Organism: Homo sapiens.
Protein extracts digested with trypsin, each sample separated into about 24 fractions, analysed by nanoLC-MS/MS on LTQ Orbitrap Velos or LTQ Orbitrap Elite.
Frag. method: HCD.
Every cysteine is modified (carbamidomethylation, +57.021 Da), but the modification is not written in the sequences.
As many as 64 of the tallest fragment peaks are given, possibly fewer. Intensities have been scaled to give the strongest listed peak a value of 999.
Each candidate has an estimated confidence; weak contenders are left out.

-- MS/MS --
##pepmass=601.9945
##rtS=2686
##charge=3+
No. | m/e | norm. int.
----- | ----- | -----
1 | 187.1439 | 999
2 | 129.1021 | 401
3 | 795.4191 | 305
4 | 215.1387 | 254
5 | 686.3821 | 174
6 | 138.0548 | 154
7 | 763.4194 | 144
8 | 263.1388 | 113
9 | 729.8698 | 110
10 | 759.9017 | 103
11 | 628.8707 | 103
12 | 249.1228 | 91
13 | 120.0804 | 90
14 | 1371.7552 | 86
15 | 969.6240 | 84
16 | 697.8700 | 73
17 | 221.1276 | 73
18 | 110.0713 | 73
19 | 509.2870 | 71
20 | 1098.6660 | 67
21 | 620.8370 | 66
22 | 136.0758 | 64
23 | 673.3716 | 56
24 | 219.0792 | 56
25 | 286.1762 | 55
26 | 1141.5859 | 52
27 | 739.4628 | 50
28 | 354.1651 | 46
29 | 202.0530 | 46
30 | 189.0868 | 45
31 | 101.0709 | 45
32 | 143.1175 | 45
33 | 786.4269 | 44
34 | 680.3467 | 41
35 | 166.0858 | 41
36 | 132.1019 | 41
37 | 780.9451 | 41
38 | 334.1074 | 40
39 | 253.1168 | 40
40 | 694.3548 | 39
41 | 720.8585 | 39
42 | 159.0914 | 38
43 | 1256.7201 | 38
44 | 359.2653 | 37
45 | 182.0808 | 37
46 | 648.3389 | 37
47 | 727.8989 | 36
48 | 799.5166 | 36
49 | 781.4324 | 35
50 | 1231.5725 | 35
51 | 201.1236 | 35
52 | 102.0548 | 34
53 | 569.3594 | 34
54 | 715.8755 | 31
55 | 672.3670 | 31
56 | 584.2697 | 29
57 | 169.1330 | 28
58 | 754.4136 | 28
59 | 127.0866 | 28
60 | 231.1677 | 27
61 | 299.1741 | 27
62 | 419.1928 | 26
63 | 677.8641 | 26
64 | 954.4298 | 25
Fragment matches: y1 +L = 132.1019 | y2 +V = 231.1677 | y3 +K = 359.2653 | y7 = 799.5166 | y9 +GL = 969.6240 | y10 +E = 1098.6660 | y12 +GT = 1256.7201 | y12^2 = 628.8707 | y13 +D = 1371.7552 | y13^2 = 686.3821 | y14^2 +M[Oxidation] = 759.9017 | y15^2 +A = 795.4191 | b2 +TI = 215.1387 | b3 +A = 286.1762 | y13-NH3^2 = 677.8641 | y14-CH4SO^2 = 727.8989 | y15-CH4SO^2 = 763.4194 | a2 = 187.1439 | internal-AM[Oxidation] = 219.0792 | internal-AM[Oxidation]D = 334.1074 | imm Q = 101.0709 | imm E = 102.0548
Peptide call: TIAM[Oxidation]DGTEGLVRGQKVL
Posterior probability: 99%
Theoretical neutral mass: 1802.9560 Da
Bond coverage: 10 of 16
Source protein: ATP synthase F(1) complex subunit beta, mitochondrial (ATP5F1B, P06576)
Protein positions: 110-126
Measured neutral mass: 1802.962 Da